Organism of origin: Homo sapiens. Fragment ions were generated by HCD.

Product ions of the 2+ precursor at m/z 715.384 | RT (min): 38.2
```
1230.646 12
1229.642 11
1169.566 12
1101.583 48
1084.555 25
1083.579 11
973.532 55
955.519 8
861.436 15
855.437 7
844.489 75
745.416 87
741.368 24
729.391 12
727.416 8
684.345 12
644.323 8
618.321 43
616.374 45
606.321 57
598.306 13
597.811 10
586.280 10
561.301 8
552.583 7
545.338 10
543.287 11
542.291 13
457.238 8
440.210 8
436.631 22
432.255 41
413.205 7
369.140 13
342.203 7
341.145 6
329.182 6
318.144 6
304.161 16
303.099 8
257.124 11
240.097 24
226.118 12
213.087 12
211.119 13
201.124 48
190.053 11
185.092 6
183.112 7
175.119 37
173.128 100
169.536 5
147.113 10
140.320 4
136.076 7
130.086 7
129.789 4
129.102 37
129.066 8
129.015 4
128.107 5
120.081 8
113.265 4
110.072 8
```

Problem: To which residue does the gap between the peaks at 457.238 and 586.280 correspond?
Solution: The separation is 129.042, consistent with glutamate (E) at residue mass 129.043.

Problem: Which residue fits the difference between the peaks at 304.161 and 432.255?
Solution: Subtraction gives 128.094, which matches the residue mass of lysine (K) (128.095).

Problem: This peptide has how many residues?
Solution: It contains 12 residues.

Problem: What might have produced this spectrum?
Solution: SLQQEVEALKER
Reliability: 99%
Close rivals: none

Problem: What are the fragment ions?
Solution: 173.128 (a2), 175.119 (y1), 183.112 (b2-H2O), 201.124 (b2), 257.124 (internal QQ), 304.161 (y2), 329.182 (b3), 432.255 (y3), 440.210 (b4-NH3), 457.238 (b4), 542.291 (y9-H2O++), 545.338 (y4), 586.280 (b5), 606.321 (y10-H2O++), 616.374 (y5), 745.416 (y6), 844.489 (y7), 955.519 (y8-H2O), 973.532 (y8), 1083.579 (y9-H2O), 1084.555 (y9-NH3), 1101.583 (y9), 1229.642 (y10), 1230.646 (y10 iso1)